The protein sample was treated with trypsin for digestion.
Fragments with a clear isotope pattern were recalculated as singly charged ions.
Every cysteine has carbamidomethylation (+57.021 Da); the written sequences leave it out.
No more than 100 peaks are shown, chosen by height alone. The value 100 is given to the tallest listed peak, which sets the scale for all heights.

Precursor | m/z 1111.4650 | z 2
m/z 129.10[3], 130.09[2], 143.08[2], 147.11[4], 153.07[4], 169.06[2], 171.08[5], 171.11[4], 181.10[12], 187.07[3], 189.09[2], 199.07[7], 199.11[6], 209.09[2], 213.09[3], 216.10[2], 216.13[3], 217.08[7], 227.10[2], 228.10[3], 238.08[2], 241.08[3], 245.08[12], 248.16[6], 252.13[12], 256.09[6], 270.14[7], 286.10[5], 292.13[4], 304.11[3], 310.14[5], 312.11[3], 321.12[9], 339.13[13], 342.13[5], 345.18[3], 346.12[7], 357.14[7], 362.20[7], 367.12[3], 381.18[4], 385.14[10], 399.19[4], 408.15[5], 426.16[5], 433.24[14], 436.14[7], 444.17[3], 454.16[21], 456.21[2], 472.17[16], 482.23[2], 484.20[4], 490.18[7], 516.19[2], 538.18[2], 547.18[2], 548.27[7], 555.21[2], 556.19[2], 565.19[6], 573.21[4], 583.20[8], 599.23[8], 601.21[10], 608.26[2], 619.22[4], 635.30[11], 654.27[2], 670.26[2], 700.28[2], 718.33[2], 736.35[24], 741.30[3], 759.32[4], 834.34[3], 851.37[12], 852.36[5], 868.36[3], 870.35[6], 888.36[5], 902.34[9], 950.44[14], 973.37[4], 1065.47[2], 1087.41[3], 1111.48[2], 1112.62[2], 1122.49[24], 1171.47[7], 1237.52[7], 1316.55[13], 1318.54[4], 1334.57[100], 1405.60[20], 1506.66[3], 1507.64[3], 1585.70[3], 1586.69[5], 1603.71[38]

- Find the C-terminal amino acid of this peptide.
  The residue is lysine (K).

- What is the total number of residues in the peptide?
  Residue count: 22.

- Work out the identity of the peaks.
  147.11 (y1 +K), 248.16 (y2 +T), 362.20 (y3 +N), 433.24 (y4 +A), 548.27 (y5 +D), 635.30 (y6 +S), 736.35 (y7 +T), 851.37 (y8 +D), 950.44 (y9 +V), 1065.47 (y10 +D), 1122.49 (y11 +G), 1237.52 (y12 +D), 1334.57 (y13 +P), 1405.60 (y14 +A), 1506.66 (y15 +T), 1603.71 (y16 +P), 187.07 (b2 +EG), 490.18 (b5 +STD), 619.22 (b6 +E), 888.36 (b9 +PTA), 129.10 (y1-H2O), 130.09 (y1-NH3), 345.18 (y3-NH3), 718.33 (y7-H2O), 1316.55 (y13-H2O), 1585.70 (y16-H2O), 1586.69 (y16-NH3), 169.06 (b2-H2O), 256.09 (b3-H2O), 357.14 (b4-H2O), 472.17 (b5-H2O), 601.21 (b6-H2O), 870.35 (b9-H2O), 171.08 (int ST-H2O), 171.11 (int PT-CO), 181.10 (int PT-H2O), 189.09 (int ST), 199.07 (int TD-H2O), 199.11 (int PT), 209.09 (int EP-H2O), 213.09 (int PD), 216.10 (int NT), 217.08 (int TD), 227.10 (int EP), 245.08 (int DE), 252.13 (int PTA-H2O), 270.14 (int PTA), 286.10 (int STD-H2O), 304.11 (int STD), 346.12 (int TDE), 385.14 (int PDGD), 399.19 (int EPTA), 482.23 (int PTAPD), 484.20 (int PDGDV), 599.23 (int PDGDVD)

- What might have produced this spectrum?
  EGSTDEPTAPDGDVDTSDANTK 99%

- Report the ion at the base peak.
  m/z 1334.57: y13, the last 13 residues (PDGDVDTSDANTK), charge 1+.

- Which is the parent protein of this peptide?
  Uncharacterized protein LOC118276831 isoform X1 (LOC118276831, A0A9R0E061, Spodoptera frugiperda), residues 828 to 849; it is shared, with other genes numbering 1.

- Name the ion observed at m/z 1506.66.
  The ion y15 accounts for m/z 1506.66: the last 15 residues (TAPDGDVDTSDANTK), charge 1+.